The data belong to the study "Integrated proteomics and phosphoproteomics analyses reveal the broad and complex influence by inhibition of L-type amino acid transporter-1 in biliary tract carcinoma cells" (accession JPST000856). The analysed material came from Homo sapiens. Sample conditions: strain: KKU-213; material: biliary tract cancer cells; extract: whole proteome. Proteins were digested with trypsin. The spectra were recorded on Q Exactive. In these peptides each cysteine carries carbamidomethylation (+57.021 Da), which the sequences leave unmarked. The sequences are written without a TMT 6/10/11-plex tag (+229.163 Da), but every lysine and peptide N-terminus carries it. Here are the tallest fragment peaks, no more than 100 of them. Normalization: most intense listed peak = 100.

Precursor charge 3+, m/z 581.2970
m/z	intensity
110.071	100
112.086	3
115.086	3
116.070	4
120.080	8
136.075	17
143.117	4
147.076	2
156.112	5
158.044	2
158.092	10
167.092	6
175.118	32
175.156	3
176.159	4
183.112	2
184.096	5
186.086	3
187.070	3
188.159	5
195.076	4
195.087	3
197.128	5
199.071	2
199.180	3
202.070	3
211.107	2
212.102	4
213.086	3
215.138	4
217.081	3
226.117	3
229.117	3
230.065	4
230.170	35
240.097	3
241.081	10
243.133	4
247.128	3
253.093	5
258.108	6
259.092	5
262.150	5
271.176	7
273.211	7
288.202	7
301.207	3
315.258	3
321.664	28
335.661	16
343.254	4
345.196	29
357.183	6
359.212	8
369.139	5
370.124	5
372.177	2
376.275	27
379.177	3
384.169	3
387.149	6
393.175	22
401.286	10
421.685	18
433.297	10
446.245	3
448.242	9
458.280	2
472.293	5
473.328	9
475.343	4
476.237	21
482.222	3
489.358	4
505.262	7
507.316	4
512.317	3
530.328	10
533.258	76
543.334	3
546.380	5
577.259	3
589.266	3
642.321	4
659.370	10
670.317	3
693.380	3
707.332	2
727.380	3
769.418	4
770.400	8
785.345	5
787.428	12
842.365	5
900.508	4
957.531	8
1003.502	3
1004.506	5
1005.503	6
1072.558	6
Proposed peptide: DMGHDGIQEEILR
Confidence: secure, 99%
Mods: only the fixed ones | Calculated mass: 1740.8668 Da | Bonds covered: 12 of 12 | Protein: Chromatin-remodeling ATPase INO80 (INO80, Q9ULG1)
Peaks accounted for: 110.071 Imm-H, 112.086 Imm-R-NH3, 158.092 y1-NH3, 167.092 internal-GH-CO, 175.118 y1, 195.087 internal-GH, 215.138 internal-EI-CO, 230.170 intact tag, 240.097 internal-QE-H2O, 241.081 internal-EE-H2O, 243.133 internal-EI, 253.093 internal-HD, 258.108 internal-QE, 259.092 internal-EE, 271.176 y2-NH3, 288.202 y2, 335.661 b4++, 345.196 b1, 369.139 internal-QEE-H2O, 372.177 internal-EEI, 384.169 b5-H2O++, 387.149 internal-QEE, 393.175 b5++, 401.286 y3, 421.685 b6++, 448.242 a2, 476.237 b2, 505.262 a3, 512.317 y4-H2O, 530.328 y4, 533.258 b3, 642.321 a4, 659.370 y5, 670.317 b4, 769.418 y6-H2O, 770.400 y6-NH3, 785.345 b5, 787.428 y6, 842.365 b6, 900.508 y7, 957.531 y8, 1072.558 y9